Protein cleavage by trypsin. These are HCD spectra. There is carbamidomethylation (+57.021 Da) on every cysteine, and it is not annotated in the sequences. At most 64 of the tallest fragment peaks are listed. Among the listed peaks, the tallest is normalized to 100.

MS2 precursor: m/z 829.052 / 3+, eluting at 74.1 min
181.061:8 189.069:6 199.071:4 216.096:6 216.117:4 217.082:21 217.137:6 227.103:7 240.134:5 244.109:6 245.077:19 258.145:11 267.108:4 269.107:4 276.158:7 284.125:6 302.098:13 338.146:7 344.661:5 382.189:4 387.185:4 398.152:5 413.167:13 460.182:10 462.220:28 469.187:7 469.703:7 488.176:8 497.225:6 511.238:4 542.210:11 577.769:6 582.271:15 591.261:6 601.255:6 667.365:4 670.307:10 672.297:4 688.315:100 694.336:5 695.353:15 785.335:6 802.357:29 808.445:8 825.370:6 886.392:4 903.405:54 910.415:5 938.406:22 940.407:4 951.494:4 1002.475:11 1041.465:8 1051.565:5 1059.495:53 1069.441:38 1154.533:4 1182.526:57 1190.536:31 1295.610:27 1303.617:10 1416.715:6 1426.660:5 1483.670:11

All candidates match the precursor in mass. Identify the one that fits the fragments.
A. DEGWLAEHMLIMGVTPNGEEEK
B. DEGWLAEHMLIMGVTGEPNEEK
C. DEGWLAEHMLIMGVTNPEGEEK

C
Compare the matched b and y ions: 21 for A, 20 for B and 23 for C.

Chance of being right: 99%
Peak annotations: y6 (688.315) | b10 (1182.526) | y8 (903.405) | y10 (1059.495) | b9 (1069.441) | y11 (1190.536) | y7 (802.357) | y4 (462.220) | b11 (1295.610) | b8 (938.406) | a2 (217.082) | b2 (245.077) | b3 (302.098) | internal PEGE (413.167) | internal PEGEE (542.210) | y2-H2O (258.145) | y9 (1002.475) | b13 (1483.670) | a4 (460.182) | y12 (1303.617) | y6-H2O (670.307) | b4 (488.176) | internal PE (227.103) | y2 (276.158) | b8++ (469.703) | internal AEHM (469.187) | internal AEH (338.146) | y5 (591.261) | y7-NH3 (785.335) | internal TN (216.096) | internal GW (244.109) | internal PEG (284.125) | internal MG (189.069) | y13 (1416.715) | internal EHM (398.152) | y6++ (344.661) | b12 (1426.660) | b6 (672.297) | internal HML (382.189) | y3-H2O (387.185) | internal EH (267.108) | a10 (1154.533) | internal HM (269.107)